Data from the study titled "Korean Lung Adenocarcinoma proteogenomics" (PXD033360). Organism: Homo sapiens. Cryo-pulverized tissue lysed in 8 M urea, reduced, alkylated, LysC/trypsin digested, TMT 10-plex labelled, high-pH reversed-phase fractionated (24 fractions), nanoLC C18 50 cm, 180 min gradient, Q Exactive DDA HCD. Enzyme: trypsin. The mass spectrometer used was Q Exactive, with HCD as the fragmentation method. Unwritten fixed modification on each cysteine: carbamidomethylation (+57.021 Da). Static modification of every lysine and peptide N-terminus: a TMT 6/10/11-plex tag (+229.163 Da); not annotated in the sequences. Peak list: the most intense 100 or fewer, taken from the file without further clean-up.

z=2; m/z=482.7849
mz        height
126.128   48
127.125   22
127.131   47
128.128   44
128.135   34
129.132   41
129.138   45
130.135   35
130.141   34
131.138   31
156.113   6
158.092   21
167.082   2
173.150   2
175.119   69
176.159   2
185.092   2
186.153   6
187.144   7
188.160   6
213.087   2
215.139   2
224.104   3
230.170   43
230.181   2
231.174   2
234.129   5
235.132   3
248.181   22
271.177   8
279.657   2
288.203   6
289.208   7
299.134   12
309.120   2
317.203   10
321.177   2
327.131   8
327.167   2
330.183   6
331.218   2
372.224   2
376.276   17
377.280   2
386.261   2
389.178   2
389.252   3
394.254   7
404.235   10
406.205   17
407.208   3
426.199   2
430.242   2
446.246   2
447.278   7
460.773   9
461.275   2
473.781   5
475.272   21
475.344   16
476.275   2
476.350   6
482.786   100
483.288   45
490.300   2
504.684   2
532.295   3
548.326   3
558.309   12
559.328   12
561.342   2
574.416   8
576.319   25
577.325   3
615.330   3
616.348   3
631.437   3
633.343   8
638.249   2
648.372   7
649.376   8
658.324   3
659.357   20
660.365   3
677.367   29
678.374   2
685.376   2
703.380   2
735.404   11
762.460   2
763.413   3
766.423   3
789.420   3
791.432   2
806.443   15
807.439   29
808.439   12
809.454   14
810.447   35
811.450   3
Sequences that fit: {"SSATTLR": "almost certain"}
Elemental formula: C37[13C]4H74N11[15N]O14 | Theoretical neutral mass: 963.5552 Da | Error: +0.0 ppm | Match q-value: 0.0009 | Protein: Zinc finger ZZ-type and EF-hand domain-containing protein 1 (ZZEF1, O43149) | Organism: Homo sapiens | Measured neutral mass: 963.555 Da | Order not shown by the fragments: none
What each peak is: 175.12 y1, 288.20 y2, 389.25 y3, 490.30 y4, 561.34 y5, 648.37 y6, 317.20 b1, 404.24 b2, 475.27 b3, 576.32 b4, 677.37 b5, 158.09 y1-NH3, 271.18 y2-NH3, 372.22 y3-NH3, 558.31 b4-H2O, 659.36 b5-H2O, 289.21 a1, 447.28 a3, 548.33 a4, 649.38 a5, 473.78 parent-H2O++, 482.79 parent++, 230.17 tag ion, 126.13 tag reporter, 127.13 tag reporter, 127.13 tag reporter, 128.13 tag reporter, 128.14 tag reporter, 129.13 tag reporter, 129.14 tag reporter, 130.14 tag reporter, 130.14 tag reporter, 131.14 tag reporter, 231.17 tag ion M+1, 476.28 b3 M+1, 483.29 parent++ M+1, 577.33 b4 M+1, 660.37 b5-H2O M+1, 678.37 b5 M+1